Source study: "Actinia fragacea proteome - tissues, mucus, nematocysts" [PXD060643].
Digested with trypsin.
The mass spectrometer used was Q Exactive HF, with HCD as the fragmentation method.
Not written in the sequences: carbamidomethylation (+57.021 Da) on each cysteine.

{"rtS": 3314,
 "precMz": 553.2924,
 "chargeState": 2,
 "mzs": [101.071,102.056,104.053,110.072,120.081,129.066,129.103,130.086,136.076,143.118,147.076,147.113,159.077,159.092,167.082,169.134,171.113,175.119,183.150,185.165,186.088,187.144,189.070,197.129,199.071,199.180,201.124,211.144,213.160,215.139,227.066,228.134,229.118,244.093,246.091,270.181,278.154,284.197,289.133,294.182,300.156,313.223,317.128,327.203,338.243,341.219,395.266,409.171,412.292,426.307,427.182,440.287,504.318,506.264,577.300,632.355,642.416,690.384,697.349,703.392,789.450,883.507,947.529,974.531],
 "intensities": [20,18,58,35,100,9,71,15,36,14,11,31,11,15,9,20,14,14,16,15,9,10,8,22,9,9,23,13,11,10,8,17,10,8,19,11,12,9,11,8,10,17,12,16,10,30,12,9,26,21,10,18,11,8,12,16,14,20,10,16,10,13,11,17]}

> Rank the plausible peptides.
MGGAVLADIMK
Estimated confidence: 99%

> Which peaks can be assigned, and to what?
- 104.053: imm. M
- 129.103: y1-H2O
- 130.086: y1-NH3
- 147.113: y1
- 189.070: b2
- 246.091: b3
- 278.154: y2
- 289.133: a4
- 317.128: b4
- 506.264: y4
- 577.300: y5
- 690.384: y6
- 789.450: y7
- 974.531: y10